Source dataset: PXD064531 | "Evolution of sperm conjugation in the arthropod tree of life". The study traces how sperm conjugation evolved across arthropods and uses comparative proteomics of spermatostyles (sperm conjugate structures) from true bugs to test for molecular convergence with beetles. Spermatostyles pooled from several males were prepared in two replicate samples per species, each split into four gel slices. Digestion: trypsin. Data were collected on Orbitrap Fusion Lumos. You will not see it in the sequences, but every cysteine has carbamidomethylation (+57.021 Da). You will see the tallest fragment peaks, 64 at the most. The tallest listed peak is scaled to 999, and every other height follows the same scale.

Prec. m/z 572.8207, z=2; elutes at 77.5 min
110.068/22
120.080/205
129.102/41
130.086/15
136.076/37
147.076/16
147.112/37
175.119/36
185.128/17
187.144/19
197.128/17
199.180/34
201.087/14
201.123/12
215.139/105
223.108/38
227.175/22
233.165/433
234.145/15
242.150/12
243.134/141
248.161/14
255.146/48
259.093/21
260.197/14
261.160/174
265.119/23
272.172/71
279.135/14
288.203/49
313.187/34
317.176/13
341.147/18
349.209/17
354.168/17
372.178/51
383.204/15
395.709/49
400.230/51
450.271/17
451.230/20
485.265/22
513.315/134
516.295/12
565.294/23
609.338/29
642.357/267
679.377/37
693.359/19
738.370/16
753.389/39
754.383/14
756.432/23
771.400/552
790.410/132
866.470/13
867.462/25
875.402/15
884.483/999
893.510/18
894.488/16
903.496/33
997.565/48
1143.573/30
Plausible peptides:
  FIIEEIQPR	secure, 99%
PTMs: none | Mass error: -1.7 ppm | Explained intensity: 72% | Bonds covered: 8 of 8 | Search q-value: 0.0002 | Protein: Phosphomannomutase (g.24850, A0A1B6G4M1) | Residues: 31-39
Peak annotations:
110.068/22 <?>
120.080/205 <immonium F>
129.102/41 <?>
130.086/15 <?>
136.076/37 <?>
147.076/16 <?>
147.112/37 <?>
175.119/36 <y_1>
185.128/17 <?>
187.144/19 <?>
197.128/17 <?>
199.180/34 <II-CO internal>
201.087/14 <?>
201.123/12 <?>
215.139/105 <?>
223.108/38 <?>
227.175/22 <II internal>
233.165/433 <a_2>
234.145/15 <?>
242.150/12 <IQ internal>
243.134/141 <?>
248.161/14 <?>
255.146/48 <y_2-NH3>
259.093/21 <EE internal>
260.197/14 <?>
261.160/174 <b_2>
265.119/23 <?>
272.172/71 <y_2>
279.135/14 <?>
288.203/49 <?>
313.187/34 <?>
317.176/13 <?>
341.147/18 <?>
349.209/17 <?>
354.168/17 <IEE-H2O internal>
372.178/51 <IEE internal>
383.204/15 <y_3-NH3>
395.709/49 <?>
400.230/51 <y_3>
450.271/17 <?>
451.230/20 <?>
485.265/22 <?>
513.315/134 <y_4>
516.295/12 <?>
565.294/23 <?>
609.338/29 <?>
642.357/267 <y_5>
679.377/37 <?>
693.359/19 <?>
738.370/16 <?>
753.389/39 <y_6-H2O>
754.383/14 <?>
756.432/23 <?>
771.400/552 <y_6>
790.410/132 <?>
866.470/13 <y_7-H2O>
867.462/25 <y_7-NH3>
875.402/15 <?>
884.483/999 <y_7>
893.510/18 <?>
894.488/16 <?>
903.496/33 <?>
997.565/48 <y_8>
1143.573/30 <?>
Likely co-fragmented peptide: LELPQDVGFK [z=2] - y_1 147.11, b_2 243.13, y_4 450.27, y_5 565.29, y_6 693.36, y_7 790.41, y_8 903.50